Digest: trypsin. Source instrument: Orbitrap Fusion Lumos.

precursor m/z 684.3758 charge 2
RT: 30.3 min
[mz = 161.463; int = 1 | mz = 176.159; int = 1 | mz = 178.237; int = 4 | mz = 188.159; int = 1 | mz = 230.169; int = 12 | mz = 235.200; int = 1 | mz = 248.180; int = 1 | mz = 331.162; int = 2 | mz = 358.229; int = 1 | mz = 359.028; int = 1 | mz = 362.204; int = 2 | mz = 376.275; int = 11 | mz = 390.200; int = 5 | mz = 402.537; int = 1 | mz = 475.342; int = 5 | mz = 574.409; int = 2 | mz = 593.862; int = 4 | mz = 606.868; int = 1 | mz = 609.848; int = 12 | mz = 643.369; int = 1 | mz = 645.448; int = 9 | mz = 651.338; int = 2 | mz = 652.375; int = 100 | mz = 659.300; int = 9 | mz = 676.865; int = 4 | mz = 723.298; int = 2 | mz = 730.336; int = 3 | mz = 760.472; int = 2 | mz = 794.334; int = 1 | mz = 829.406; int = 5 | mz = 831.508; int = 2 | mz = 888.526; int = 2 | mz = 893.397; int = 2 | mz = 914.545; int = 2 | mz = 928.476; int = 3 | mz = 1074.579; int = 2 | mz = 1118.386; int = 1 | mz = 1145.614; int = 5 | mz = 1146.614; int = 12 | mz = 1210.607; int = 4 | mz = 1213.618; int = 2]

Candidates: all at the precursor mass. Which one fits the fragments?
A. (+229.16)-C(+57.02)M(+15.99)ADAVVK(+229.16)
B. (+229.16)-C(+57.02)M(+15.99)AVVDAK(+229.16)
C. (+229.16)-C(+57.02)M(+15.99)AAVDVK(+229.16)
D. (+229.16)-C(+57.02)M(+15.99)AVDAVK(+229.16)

(+229.16)-C(+57.02)M(+15.99)ADAVVK(+229.16), candidate A. Matched b and y ions: 10 for A, 4 for B, 6 for C and 6 for D.

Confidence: 99%
Fragment assignments:
230.17  whole tag
362.20  a1
376.28  y1
390.20  b1
475.34  y2
574.41  y3
645.45  y4
652.38  precursor-CH4SO^2
659.30  b4-CH4SO
723.30  b4
730.34  b5-CH4SO
760.47  y5
794.33  b5
829.41  b6-CH4SO
831.51  y6
893.40  b6
914.55  y7-CH4SO
928.48  b7-CH4SO